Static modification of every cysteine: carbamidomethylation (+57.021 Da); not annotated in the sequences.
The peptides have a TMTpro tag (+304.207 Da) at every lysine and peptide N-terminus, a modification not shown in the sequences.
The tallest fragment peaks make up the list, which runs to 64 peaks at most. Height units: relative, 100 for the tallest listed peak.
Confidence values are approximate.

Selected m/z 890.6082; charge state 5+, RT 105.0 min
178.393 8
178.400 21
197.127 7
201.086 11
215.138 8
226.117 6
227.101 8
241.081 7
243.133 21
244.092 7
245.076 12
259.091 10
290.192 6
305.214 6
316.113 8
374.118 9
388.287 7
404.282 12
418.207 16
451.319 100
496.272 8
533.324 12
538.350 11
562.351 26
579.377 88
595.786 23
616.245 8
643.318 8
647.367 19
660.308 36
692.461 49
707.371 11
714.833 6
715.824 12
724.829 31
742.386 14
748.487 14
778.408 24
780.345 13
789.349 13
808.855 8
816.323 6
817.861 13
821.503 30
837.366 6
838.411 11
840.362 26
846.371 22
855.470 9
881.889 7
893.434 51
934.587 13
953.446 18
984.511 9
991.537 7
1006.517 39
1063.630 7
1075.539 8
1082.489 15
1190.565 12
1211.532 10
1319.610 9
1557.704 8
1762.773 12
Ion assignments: 451.319 is y1, 579.377 is y2, 290.192 is y2 2+, 692.461 is y3, 821.503 is y4, 934.587 is y5, 1063.630 is y6, 404.282 is b1, 533.324 is b2, 647.367 is b3, 778.408 is b4, 893.434 is b5, 1006.517 is b6, 562.351 is y2-NH3, 1075.539 is b7-H3PO4, 1190.565 is b8-H3PO4, 1319.610 is b9-H3PO4, 1762.773 is b14-H3PO4, 201.086 is int EA, 215.138 is int LE-CO, 226.117 is int PQ, 241.081 is int EE-H2O, 243.133 is int LE, 244.092 is int EN, 245.076 is int DE, 259.091 is int EE, 316.113 is int EEG, 374.118 is int DEE, 305.214 is intact tag
Match: VENMDIS[Phospho]DEEEGGAPPPGS[Phospho]PQVLEEDEAELELQK
How sure: probable
Modified residues: phosphorylation on S7 and phosphorylation on S19 | Theoretical neutral mass: 4448.0040 Da | Precursor error: +0.1 ppm | Share of listed intensity explained: 58% | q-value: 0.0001 | From protein: U4/U6.U5 tri-snRNP-associated protein 1 (SART1, O43290) | Protein positions: 468-501 | Precursor neutral mass: 4448.005 Da | Order not fixed by the main ion series: S7-A28

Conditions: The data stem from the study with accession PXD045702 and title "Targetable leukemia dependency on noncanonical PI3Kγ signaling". Material from Homo sapiens was analysed. The peptides result from digestion with trypsin. Recorded with HCD fragmentation (instrument: Orbitrap Fusion Lumos).